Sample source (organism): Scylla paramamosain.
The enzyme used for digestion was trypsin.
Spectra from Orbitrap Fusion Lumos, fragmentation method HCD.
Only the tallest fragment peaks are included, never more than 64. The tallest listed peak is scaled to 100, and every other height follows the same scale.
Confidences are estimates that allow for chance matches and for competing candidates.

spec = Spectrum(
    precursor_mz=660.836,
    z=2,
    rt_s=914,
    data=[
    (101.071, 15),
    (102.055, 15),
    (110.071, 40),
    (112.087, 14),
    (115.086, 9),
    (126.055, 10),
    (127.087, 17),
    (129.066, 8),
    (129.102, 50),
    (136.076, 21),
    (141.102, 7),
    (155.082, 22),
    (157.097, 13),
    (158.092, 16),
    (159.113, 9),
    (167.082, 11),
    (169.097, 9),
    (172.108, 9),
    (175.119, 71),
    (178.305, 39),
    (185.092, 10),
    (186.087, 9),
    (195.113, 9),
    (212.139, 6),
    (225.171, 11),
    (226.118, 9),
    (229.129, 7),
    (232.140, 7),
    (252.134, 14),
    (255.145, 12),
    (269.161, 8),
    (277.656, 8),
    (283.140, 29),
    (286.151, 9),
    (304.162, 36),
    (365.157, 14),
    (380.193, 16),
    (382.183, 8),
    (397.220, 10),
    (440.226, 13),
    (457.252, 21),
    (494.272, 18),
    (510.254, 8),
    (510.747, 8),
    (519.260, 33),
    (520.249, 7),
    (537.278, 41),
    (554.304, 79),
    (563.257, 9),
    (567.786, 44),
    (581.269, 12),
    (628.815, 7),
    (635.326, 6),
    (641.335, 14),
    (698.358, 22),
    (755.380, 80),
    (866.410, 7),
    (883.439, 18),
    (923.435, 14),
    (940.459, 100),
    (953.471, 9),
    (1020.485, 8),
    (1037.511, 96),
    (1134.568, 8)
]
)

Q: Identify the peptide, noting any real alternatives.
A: VSPPGQGGSPPGQR
Estimated probability: 0.99
Could also be: none in contention

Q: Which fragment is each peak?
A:
* 175.119 = y1
* 457.252 = y4
* 554.304 = y5
* 641.335 = y6
* 698.358 = y7
* 755.380 = y8
* 883.439 = y9
* 940.459 = y10
* 1037.511 = y11
* 519.260 = y11²⁺
* 1134.568 = y12
* 567.786 = y12²⁺
* 158.092 = y1-NH3
* 286.151 = y2-NH3
* 440.226 = y4-NH3
* 537.278 = y5-NH3
* 866.410 = y9-NH3
* 923.435 = y10-NH3
* 1020.485 = y11-NH3
* 510.254 = y11-H2O²⁺
* 510.747 = y11-NH3²⁺
* 169.097 = b2-H2O
* 159.113 = a2
* 127.087 = int. PG-CO
* 155.082 = int. PG
* 157.097 = int. SP-CO
* 167.082 = int. SP-H2O
* 185.092 = int. SP
* 186.087 = int. GQ
* 195.113 = int. PP
* 252.134 = int. PPG
* 283.140 = int. PGQ
* 380.193 = int. PPGQ
* 101.071 = immonium Q
* 112.087 = immonium R-NH3